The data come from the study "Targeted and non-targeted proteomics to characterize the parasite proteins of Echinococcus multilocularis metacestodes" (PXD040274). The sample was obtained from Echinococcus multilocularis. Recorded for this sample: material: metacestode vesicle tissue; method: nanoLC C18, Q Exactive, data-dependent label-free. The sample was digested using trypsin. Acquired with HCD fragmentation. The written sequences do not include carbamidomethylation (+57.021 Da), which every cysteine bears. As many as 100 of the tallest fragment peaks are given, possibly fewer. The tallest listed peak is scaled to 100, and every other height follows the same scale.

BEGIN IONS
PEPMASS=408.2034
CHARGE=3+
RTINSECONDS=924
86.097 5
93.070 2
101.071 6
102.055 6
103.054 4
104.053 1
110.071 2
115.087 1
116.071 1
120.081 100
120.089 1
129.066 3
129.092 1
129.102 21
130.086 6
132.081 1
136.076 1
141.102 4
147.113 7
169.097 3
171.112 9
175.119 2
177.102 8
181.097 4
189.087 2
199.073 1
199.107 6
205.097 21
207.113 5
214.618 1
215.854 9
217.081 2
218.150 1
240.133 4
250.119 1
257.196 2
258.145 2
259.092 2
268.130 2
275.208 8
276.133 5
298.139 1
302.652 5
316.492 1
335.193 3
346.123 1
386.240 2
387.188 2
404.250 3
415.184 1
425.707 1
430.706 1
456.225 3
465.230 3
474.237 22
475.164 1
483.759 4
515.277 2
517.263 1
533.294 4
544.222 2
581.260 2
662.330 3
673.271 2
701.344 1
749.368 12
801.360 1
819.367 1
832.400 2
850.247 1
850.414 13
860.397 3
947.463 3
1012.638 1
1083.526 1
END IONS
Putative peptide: FGAPTSEEEKK (confidence 0.99)
Modifications: none | Theoretical neutral mass: 1221.5877 Da | Precursor error: +0.5 ppm | Explained intensity: 81% | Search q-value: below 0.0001 | Protein: SAP (EmuJ_000294500, A0A068XT16) | Observed mass: 1221.588 Da
Peaks accounted for: 120.081 (imm(F)), 474.237 (b5), 129.102 (y1-H2O), 205.097 (b2), 850.414 (y7), 749.368 (y6), 171.112 (internal PT-CO), 275.208 (y2), 177.102 (a2), 147.113 (y1), 102.055 (imm(E)), 199.107 (internal PT), 130.086 (y1-NH3), 101.071 (internal GA-CO), 276.133 (b3), 181.097 (internal PT-H2O), 141.102 (internal AP-CO), 533.294 (y4), 465.230 (y8-H2O^2), 947.463 (y8), 404.250 (y3), 169.097 (internal AP), 129.066 (internal GA), 662.330 (y5), 456.225 (b5-H2O), 259.092 (internal EE), 217.081 (internal SE), 258.145 (y4-H2O^2), 189.087 (internal TS), 386.240 (y3-H2O), 387.188 (internal EEK), 832.400 (y7-H2O), 673.271 (internal PTSEEE), 257.196 (y2-H2O), 515.277 (y4-H2O), 544.222 (internal PTSEE), 415.184 (internal PTSE), 316.492 (y8^3), 425.707 (y7^2), 346.123 (internal SEE), 475.164 (internal SEEE), 199.073 (internal SE-H2O)